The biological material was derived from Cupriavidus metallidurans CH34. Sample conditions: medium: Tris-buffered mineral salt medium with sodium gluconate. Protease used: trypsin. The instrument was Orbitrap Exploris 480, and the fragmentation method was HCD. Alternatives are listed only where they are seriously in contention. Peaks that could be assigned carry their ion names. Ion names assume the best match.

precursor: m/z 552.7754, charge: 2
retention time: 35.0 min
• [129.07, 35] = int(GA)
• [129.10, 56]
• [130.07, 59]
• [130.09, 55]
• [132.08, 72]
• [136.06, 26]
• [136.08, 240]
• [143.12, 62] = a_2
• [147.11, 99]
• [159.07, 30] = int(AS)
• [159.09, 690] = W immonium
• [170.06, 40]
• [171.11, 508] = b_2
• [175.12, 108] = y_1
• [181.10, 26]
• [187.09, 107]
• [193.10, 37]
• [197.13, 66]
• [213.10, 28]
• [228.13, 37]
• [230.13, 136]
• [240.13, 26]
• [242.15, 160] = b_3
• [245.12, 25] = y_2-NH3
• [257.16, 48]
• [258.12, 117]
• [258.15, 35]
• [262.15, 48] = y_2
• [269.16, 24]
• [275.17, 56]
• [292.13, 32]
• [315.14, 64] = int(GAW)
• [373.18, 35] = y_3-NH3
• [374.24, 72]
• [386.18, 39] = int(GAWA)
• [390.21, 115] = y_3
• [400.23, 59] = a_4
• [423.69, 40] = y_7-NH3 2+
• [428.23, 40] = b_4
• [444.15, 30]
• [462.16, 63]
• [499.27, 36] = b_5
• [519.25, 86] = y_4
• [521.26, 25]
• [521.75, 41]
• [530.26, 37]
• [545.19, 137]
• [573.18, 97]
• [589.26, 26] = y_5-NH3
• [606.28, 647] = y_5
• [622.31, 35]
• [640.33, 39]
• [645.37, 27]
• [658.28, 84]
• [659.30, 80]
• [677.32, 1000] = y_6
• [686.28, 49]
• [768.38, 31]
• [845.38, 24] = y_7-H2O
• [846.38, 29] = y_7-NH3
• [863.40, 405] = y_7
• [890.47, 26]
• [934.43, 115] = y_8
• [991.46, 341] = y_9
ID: LGAWASEQSR
How sure: 0.99
Modified residues: none
Mass error: +0.2 ppm
Protein match: Pyridoxine/pyridoxamine 5'-phosphate oxidase (pdxH, Q1LK07)
Location: 133-142
Species: Cupriavidus metallidurans
Order not fixed by the main ion series: none